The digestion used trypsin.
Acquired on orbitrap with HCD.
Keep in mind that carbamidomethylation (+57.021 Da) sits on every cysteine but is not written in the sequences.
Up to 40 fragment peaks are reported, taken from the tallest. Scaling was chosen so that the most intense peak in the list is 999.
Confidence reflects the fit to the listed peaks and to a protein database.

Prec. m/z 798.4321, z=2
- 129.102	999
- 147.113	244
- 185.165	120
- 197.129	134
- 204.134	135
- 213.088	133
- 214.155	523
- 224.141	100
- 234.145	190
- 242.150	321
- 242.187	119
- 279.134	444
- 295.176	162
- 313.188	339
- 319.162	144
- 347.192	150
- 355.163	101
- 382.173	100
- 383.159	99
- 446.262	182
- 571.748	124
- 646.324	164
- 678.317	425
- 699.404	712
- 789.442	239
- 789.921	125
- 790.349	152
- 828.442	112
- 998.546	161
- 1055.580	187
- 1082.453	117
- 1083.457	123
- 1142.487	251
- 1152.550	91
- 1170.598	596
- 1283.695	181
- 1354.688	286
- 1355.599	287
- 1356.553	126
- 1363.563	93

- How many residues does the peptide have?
  Number of residues: 16.

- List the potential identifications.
  QIALN[Deamidated]GGLEPGVVAEK [99%]

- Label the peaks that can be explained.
  129.10 [y1-H2O], 699.40 [y7], 1170.60 [y12], 214.16 [a2], 313.19 [b3], 242.15 [b2], 147.11 [y1], 789.44 [p-H2O(2+)], 1055.58 [y11], 446.26 [y4], 1283.70 [y13], 295.18 [b3-H2O], 998.55 [y10], 347.19 [y3], 789.92 [p-NH3(2+)], 828.44 [y8], 224.14 [b2-H2O]

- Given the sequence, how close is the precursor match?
  The error is -4.4 ppm, given a calculated m/z of 798.4356.

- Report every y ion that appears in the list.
  y1, y3, y4, y7, y8, y10, y11, y12 and y13.

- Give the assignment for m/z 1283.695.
  Peak m/z 1283.695 -> y13: the last 13 residues (LNGGLEPGVVAEK), charge 1+.

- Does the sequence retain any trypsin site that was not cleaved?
  The peptide contains none.